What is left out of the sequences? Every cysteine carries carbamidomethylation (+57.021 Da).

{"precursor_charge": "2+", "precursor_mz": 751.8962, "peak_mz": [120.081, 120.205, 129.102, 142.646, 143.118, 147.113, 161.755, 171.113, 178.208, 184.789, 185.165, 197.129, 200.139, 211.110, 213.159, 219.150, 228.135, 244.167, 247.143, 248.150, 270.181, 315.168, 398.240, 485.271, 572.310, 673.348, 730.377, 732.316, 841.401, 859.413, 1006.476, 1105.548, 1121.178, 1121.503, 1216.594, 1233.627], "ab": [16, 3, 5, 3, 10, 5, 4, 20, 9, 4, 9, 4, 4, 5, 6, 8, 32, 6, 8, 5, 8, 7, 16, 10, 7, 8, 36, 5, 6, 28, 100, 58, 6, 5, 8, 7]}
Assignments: 1006.476 = y10 | 1105.548 = y11 | 730.377 = y8 | 228.135 = int(VQ) | 859.413 = y9 | 171.113 = b2 | 398.240 = b4 | 120.081 = imm F | 143.118 = a2 | 485.271 = y5 | 270.181 = b3 | 1216.594 = y12-NH3 | 219.150 = int(VF-CO) | 673.348 = y7 | 247.143 = int(VF) | 315.168 = y3 | 1233.627 = y12 | 572.310 = y6 | 841.401 = y9-H2O | 147.113 = y1 | 211.110 = int(ID[Dehydrated]) | 129.102 = y1-H2O | 200.139 = y2-H2O
Putative peptide: AVVQVFEGTSGID[Dehydrated]AK (likely, 80%)

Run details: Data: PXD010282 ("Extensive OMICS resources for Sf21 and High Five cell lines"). The study covers Spodoptera frugiperda and Trichoplusia ni. The sample: strain: High Five; material: cells; extract: tryptic peptides, high pH reversed-phase prefractionated; method: MaxQuant Andromeda peak list, HCD FTMS. Digested with trypsin. Where isotope peaks gave a fragment's charge, it was converted to its singly charged m/z.